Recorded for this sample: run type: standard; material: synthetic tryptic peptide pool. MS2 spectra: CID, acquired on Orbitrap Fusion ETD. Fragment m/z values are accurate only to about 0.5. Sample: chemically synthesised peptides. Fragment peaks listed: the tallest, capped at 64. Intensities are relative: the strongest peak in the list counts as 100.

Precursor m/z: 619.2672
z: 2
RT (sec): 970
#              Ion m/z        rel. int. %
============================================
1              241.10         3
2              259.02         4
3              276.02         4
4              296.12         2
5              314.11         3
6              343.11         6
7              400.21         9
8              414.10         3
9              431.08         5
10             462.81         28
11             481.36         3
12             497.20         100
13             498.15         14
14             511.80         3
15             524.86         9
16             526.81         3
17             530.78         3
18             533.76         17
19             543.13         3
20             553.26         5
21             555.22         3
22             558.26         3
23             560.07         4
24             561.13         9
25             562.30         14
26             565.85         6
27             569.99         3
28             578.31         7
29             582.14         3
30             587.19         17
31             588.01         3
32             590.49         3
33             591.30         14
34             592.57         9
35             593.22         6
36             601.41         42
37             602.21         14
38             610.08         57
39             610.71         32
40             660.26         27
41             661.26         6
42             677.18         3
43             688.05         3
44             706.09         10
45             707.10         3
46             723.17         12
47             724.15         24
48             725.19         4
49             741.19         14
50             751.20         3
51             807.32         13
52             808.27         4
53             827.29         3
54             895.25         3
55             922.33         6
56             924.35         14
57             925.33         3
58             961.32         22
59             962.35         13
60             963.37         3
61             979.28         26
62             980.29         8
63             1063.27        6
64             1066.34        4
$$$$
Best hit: NGSGDM[Oxidation]YPGPAR - 99%
Mods: oxidation on M6
Elemental formula: C50H76N16O19S
Theoretical neutral mass: 1236.5193 Da
Precursor error: +0.4 ppm
Matched intensity: 61%
Cleavages seen: 10 of 11
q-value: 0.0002
Residues whose order the peaks leave open: P10-A11
Labelled peaks: 241.10 b3-H2O; 259.02 b3; 343.11 y3; 400.21 y4; 414.10 b5-NH3; 431.08 b5; 497.20 y5; 498.15 y5 13C; 524.86 y10-H2O^2+; 533.76 y10^2+; 560.07 b6-H2O; 561.13 b6-NH3; 562.30 y11^2+; 610.08 precursor-H2O^2+; 660.26 y6; 661.26 y6 13C; 723.17 b7-H2O; 724.15 b7-NH3; 725.19 b7-NH3 13C; 741.19 b7; 807.32 y7; 808.27 y7 13C; 895.25 b9; 922.33 y8; 961.32 y9-H2O; 979.28 y9; 980.29 y9 13C; 1063.27 b11; 1066.34 y10